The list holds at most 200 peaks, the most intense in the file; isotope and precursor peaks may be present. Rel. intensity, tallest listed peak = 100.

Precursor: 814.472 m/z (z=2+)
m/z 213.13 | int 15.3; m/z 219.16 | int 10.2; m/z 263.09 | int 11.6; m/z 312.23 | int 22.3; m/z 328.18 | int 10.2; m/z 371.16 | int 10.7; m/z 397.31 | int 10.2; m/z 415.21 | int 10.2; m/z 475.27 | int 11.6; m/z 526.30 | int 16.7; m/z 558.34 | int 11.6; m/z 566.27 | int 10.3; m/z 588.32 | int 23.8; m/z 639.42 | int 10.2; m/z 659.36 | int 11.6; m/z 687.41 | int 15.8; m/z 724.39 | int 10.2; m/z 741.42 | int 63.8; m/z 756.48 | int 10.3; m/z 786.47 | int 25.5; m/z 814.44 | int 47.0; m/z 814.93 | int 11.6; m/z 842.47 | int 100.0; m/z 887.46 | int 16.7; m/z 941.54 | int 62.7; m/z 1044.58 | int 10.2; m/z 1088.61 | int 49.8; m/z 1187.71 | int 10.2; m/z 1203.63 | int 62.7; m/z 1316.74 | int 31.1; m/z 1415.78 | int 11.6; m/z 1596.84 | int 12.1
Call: VLVLDFVTPTPLGTR (0.99)
Mods: none | Formula: C76H126N18O21 | Matched intensity: 56% | Taxon: Mus musculus | Neutral mass: 1626.929 Da | Order taken from the database: V1-L2, P9-R15
Fragment assignments: 312.23 b_3 | 526.30 y_5-NH3 | 741.42 y_7 | 786.47 b_7 | 842.47 y_8 | 941.54 y_9 | 1088.61 y_10 | 1203.63 y_11 | 1415.78 y_13

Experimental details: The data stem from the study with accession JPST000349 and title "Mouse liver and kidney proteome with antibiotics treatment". This sample is of Mus musculus origin. The sample: material: kidney. Enzymatic digestion was performed using trypsin. Source instrument: TripleTOF 5600.